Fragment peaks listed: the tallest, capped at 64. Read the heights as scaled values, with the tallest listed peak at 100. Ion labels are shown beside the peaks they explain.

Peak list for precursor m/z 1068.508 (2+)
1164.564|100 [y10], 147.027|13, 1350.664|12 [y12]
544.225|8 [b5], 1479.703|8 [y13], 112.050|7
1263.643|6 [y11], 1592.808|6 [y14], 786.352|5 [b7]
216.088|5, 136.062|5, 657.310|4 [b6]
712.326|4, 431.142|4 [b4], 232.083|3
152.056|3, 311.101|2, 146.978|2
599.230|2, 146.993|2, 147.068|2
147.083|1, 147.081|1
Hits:
1. N[Deamidated]GEELLESVPYASDTIQNR	probable, 85%
Calculated mass: 2135.0019 Da
Intensity explained: 74%
Cleavages seen: 6 of 18
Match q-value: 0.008
Precursor neutral mass: 2135.001 Da
Order not shown by the fragments: N1-E4, P10-R19

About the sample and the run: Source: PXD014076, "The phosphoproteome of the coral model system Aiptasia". Species: Exaiptasia diaphana. Conditions of this sample: material: whole anemones; extract: TiO2 phosphopeptide enrichment after high pH fractionation. Proteolysis: trypsin. Fragment m/z values are singly charged equivalents where a charge could be assigned, and as recorded otherwise.